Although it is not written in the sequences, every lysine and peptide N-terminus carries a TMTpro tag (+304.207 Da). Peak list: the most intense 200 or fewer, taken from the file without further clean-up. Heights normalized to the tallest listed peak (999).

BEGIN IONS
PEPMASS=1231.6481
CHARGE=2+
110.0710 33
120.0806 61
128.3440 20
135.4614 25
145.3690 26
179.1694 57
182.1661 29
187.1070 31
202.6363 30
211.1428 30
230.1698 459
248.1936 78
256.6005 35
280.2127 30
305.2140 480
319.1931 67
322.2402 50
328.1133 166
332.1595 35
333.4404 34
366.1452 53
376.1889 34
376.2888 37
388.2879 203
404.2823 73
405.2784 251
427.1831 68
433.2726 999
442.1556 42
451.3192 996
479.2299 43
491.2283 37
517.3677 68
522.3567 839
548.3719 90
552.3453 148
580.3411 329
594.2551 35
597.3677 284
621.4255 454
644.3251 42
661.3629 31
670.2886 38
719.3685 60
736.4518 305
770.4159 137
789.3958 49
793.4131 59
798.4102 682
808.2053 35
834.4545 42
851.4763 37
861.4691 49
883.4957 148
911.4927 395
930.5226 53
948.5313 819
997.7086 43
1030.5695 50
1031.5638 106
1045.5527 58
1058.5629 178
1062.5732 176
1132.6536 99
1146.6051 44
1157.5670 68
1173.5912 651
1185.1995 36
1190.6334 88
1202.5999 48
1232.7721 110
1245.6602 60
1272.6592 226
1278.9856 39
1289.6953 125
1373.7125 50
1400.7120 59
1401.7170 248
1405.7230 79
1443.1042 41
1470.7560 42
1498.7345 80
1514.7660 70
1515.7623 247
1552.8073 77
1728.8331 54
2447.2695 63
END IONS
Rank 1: QFW[Dioxidation]IFDVQNPDDVAK
How sure: probable, 90%
Chemical formula: C101[13C]14H170N22[15N]4O33
Intensity explained: 71%
Cleavages seen: 14 of 14
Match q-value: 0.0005
Observed mass: 2461.282 Da
Fragment annotation: 451.32 = y1 +K, 522.36 = y2 +A, 621.43 = y3 +V, 736.45 = y4 +D, 851.48 = y5 +D, 948.53 = y6 +P, 1062.57 = y7 +N, 1190.63 = y8 +Q, 1289.70 = y9 +V, 433.27 = b1 +Q, 580.34 = b2 +F, 798.41 = b3 +W[Dioxidation], 911.49 = b4 +I, 1058.56 = b5 +F, 1173.59 = b6 +D, 1272.66 = b7 +V, 1400.71 = b8 +Q, 1514.77 = b9 +N, 834.45 = y5-NH3, 930.52 = y6-H2O, 1045.55 = y7-NH3, 405.28 = a1, 552.35 = a2, 770.42 = a3, 883.50 = a4, 1030.57 = a5, 328.11 = int. PDD, 332.16 = int. W[Dioxidation]I, 366.15 = int. FW[Dioxidation], 376.19 = int. IFD, 427.18 = int. PDDV, 442.16 = int. NPDD, 479.23 = int. FW[Dioxidation]I, 594.26 = int. W[Dioxidation]IFD, 120.08 = Imm-F, 305.21 = tag ion

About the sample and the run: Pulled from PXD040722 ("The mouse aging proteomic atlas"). Source species: Mus musculus. The sample: strain: C57BL/6J; genotype: wild type; mixed in run: ages 6, 15, 24 and 30 months. Enzyme: trypsin. Instrument of acquisition: Orbitrap Fusion Lumos.